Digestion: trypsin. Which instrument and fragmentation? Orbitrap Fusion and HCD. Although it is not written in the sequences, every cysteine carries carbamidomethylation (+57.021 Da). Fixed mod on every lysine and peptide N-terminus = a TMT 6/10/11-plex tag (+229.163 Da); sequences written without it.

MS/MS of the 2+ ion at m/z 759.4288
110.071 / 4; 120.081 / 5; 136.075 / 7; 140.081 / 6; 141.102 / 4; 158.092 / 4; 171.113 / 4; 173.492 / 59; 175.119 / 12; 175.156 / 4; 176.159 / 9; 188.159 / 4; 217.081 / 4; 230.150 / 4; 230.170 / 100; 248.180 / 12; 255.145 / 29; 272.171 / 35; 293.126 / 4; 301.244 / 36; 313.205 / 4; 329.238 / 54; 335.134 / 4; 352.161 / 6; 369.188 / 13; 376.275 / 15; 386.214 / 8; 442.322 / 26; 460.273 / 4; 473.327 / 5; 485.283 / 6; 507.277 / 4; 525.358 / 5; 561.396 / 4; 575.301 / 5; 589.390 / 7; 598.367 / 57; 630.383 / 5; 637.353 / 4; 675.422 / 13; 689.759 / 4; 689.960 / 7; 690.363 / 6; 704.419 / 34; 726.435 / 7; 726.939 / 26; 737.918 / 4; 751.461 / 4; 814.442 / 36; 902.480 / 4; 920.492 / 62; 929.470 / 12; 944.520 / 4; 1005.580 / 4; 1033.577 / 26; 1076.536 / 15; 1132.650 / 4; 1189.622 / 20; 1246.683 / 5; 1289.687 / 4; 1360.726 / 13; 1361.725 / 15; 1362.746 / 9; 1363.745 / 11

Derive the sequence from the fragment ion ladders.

For the precursor at m/z 759.4288 in charge state 2+, the neutral mass is 1516.843 Da.

y ions: C-terminus first, starting mass water plus a proton (19.018):
y1 175.119: +156.101 = R
y2 272.171: +97.052 = P
y3 386.214: +114.043 = N
y4 485.283: +99.069 = V
y5 598.367: +113.084 = L/I
y7 814.442: +216.075 = a gap, perhaps D + T, or E + S
y8 929.470: +115.028 = D
y9 1076.536: +147.066 = F
y10 1189.622: +113.086 = L/I
Last y ion to MH+: 328.23 = V with the terminal +229.16

The b series goes from the N-terminus, and its starting value is a proton (1.007):
b1 329.238: +328.231 = V with the terminal +229.16
b2 442.322: +113.084 = L/I
b3 589.390: +147.068 = F
b4 704.419: +115.029 = D
b6 920.492: +216.073 = a gap, perhaps D + T, or E + S
b7 1033.577: +113.085 = L/I
b8 1132.650: +99.073 = V
b9 1246.683: +114.033 = N
The last b ion falls 253.16 short of MH+ minus water, which corresponds to a gap, perhaps P + R

What the steps support is VLFD(216.073 Da)LVNPR; they leave the rest open. L is written for L/I.

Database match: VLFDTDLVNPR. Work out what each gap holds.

TD weighs 216.075, for the gap of 216.073.
The whole peptide comes to 1516.845 Da, against 1516.843 measured.

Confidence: 0.99
Marked peaks: 120.08: imm(F); 158.09: y1-17; 175.12: y1; 217.08: int(DT); 230.17: whole tag; 255.15: y2-17; 272.17: y2; 301.24: a1; 329.24: b1; 369.19: y3-17; 386.21: y3; 442.32: b2; 485.28: y4; 561.40: a3; 589.39: b3; 598.37: y5; 704.42: b4; 814.44: y7; 902.48: b6-18; 920.49: b6; 929.47: y8; 1005.58: a7; 1033.58: b7; 1076.54: y9; 1132.65: b8; 1189.62: y10; 1246.68: b9